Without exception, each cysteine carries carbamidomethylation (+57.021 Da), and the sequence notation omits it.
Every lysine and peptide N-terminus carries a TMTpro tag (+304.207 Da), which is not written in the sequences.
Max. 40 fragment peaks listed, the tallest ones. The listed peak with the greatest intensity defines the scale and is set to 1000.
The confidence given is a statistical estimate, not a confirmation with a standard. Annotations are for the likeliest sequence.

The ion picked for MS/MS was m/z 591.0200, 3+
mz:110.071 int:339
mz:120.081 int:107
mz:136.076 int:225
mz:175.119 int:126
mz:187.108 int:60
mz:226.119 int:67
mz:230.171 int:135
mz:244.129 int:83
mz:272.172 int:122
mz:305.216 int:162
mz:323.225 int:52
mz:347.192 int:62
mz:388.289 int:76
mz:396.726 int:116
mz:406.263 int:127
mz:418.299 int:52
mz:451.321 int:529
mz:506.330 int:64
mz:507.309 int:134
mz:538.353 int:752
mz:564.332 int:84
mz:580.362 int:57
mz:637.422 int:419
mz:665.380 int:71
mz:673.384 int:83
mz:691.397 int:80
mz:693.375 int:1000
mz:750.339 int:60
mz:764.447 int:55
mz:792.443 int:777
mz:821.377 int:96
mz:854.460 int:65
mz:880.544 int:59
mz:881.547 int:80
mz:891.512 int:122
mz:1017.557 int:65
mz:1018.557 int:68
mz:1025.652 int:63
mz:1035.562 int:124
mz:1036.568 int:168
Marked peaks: y1 451.321, y2 538.353, y3 637.422, y6 880.544, b1 406.263, b2 507.309, b3 564.332, b4 693.375, b5 792.443, b6 891.512, b8 1035.562, b8-H2O 1017.557, a4 665.380, a5 764.447, VS internal 187.108, VSG-H2O internal 226.119, VSG internal 244.129, whole tag 305.216, b8-H2O iso1 1018.557
Peptide call: TTGEVVSGVVSK - 99%
PTMs: only the fixed ones
Formula: C65[13C]14H137N15[15N]4O25
Explained intensity: 68%
Protein match: Cytoskeleton-associated protein 5 (CKAP5, Q14008)
Location: 85-96
Organism: Homo sapiens
Order taken from the database: S7-G8

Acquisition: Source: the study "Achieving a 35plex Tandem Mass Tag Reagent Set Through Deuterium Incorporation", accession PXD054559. Material from Homo sapiens was analysed. Conditions of this sample: material: cells. The protease used was trypsin. Fragmentation technique: HCD.